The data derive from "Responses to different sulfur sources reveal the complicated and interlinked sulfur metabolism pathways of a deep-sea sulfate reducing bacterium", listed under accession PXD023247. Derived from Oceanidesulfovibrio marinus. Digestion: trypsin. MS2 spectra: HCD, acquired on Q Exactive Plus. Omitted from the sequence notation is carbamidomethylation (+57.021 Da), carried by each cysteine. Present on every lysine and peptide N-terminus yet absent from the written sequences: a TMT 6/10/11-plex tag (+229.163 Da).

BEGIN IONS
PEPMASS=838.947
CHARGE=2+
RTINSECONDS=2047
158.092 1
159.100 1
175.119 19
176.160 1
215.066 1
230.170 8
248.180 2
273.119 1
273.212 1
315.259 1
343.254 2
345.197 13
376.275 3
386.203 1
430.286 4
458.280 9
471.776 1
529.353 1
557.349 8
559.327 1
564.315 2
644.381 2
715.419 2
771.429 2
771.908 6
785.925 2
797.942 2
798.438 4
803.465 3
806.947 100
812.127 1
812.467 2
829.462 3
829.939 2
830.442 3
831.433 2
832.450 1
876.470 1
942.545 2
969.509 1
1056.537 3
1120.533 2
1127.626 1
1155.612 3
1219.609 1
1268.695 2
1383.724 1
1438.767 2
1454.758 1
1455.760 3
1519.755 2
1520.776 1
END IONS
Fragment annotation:
| m/z | ion |
|---|---|
| 158.092 | y1-NH3 |
| 175.119 | y1 |
| 230.170 | intact tag |
| 273.119 | y2-NH3 |
| 345.197 | b1 |
| 386.203 | y3-NH3 |
| 430.286 | a2 |
| 458.280 | b2 |
| 529.353 | a3 |
| 557.349 | b3 |
| 644.381 | b4 |
| 715.419 | b5 |
| 806.947 | parent-CH4SO++ |
| 829.462 | b6 |
| 829.939 | parent-H2O++ |
| 830.442 | parent-H2O++ M+1 |
| 942.545 | b7 |
| 969.509 | y9-CH4SO |
| 1056.537 | y10-CH4SO |
| 1120.533 | y10 |
| 1127.626 | b9 |
| 1155.612 | y11-CH4SO |
| 1219.609 | y11 |
| 1268.695 | y12-CH4SO |
| 1438.767 | b12-CH4SO |
Putative peptide: DIVSANINAM[Oxidation]LDR
Estimated probability: 99%
Bonds covered: 9 of 12 | Protein's organism: Oceanidesulfovibrio marinus | Observed mass: 1675.879 Da | Residues whose order the peaks leave open: N8-A9, M10-D12